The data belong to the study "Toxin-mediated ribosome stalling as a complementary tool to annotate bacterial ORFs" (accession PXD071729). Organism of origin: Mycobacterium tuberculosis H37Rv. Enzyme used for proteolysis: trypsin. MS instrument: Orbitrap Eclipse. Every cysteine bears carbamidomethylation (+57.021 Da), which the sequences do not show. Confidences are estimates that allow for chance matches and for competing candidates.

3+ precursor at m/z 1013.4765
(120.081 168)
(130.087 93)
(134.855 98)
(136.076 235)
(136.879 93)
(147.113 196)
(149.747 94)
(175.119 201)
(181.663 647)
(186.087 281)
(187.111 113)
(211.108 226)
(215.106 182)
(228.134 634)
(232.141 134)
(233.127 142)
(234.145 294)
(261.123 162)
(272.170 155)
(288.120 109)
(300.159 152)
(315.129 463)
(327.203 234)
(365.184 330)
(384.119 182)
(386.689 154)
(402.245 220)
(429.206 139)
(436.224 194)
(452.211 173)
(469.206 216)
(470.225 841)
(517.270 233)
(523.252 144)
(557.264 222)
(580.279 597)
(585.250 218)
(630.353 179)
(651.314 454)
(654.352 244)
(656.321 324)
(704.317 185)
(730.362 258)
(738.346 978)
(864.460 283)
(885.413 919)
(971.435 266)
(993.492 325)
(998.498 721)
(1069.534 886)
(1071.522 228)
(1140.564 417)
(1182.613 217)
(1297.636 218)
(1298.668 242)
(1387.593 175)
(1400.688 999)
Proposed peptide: GQEIEVEDAETADPSGLDIALFSAGSAMSK
Chance of being right: 99%
Modified residues: none
Formula: C128H204N32O51S
Theoretical neutral mass: 3037.4074 Da
Precursor mass error: +0.1 ppm
Share of listed intensity explained: 52%
Backbone bonds with an ion: 19 of 29
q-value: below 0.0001
Organism: Mycobacterium tuberculosis
Precursor neutral mass: 3037.408 Da
Order not shown by the fragments: G1-Q2, I4-E5, E7-A9, E10-D13, P14-L17
Matched peaks: F immonium at 120.08 | y1-NH3 at 130.09 | y1 at 147.11 | b2 at 186.09 | y2 at 234.15 | TAD internal at 288.12 | b3 at 315.13 | y3 at 365.18 | y4 at 436.22 | PSGLD internal at 470.23 | y5 at 523.25 | b5 at 557.26 | y6 at 580.28 | y7 at 651.31 | b6 at 656.32 | y8 at 738.35 | y9 at 885.41 | b9 at 971.44 | y10 at 998.50 | y11 at 1069.53 | y12 at 1182.61 | y13 at 1297.64 | b13 at 1387.59